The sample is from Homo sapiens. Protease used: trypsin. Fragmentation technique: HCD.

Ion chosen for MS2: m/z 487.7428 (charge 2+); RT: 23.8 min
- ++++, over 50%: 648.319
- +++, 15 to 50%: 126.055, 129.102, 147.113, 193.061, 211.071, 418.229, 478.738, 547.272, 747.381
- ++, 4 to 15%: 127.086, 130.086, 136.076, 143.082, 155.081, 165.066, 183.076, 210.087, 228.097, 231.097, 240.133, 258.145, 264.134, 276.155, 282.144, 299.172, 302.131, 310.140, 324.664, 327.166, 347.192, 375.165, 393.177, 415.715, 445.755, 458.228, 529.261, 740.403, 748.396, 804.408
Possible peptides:
- (ac)-QGVTEAAEK	99%
Precursor error: -0.6 ppm | Share of listed intensity explained: 68% | Bond coverage: 8 of 8 | Neutral mass: 973.471 Da | Order taken from the database: none
Peak assignments:
- 129.102: y1-H2O
- 130.086: y1-NH3
- 143.082: a1
- 147.113: y1
- 210.087: b2-H2O
- 211.071: b2-NH3
- 228.097: b2
- 231.097: internal TE
- 258.145: y2-H2O
- 276.155: y2
- 299.172: a3
- 310.140: b3-NH3
- 324.664: y6(2+)
- 327.166: b3
- 347.192: y3
- 418.229: y4
- 478.738: p-H2O(2+)
- 529.261: y5-H2O
- 547.272: y5
- 648.319: y6
- 747.381: y7
- 804.408: y8